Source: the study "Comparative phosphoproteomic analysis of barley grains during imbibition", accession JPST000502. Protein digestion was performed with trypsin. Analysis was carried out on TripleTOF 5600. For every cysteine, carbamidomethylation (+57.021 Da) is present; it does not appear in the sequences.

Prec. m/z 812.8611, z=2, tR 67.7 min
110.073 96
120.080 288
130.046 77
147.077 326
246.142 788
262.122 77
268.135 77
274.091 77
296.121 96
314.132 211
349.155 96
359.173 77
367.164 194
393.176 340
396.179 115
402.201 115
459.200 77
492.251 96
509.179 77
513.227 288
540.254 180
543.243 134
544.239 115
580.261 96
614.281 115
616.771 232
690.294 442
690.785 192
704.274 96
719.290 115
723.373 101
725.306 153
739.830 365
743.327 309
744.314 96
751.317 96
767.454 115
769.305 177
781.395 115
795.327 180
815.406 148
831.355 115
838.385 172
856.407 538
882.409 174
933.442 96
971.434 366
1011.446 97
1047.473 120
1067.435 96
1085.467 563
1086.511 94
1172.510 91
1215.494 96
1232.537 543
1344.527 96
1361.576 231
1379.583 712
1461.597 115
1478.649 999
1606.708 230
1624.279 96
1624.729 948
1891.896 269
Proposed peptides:
1. DPTAQTELDNFM[Oxidation]VQ | probable
Mods: oxidation on M12; Formula: C68H105N17O27S; Matched intensity: 66%; Bond coverage: 10 of 13; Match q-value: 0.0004; Termini: one end was not made by the enzyme; Residues whose order the peaks leave open: D1-T3, A4-Q5
Assignments: 120.080 [immonium F]; 147.077 [y1]; 246.142 [y2]; 296.121 [b3-18]; 314.132 [b3]; 367.164 [b4-18]; 393.176 [y3]; 402.201 [internal TAQT]; 513.227 [b5]; 540.254 [y4]; 614.281 [b6]; 725.306 [b7-18]; 743.327 [b7]; 751.317 [y6-18]; 769.305 [y6]; 838.385 [b8-18]; 856.407 [b8]; 882.409 [y7]; 971.434 [b9]; 1011.446 [y8]; 1085.467 [b10]; 1215.494 [b11-17]; 1232.537 [b11]; 1361.576 [b12-18]; 1379.583 [b12]; 1461.597 [b13-17]; 1478.649 [b13]; 1624.729 [precursor]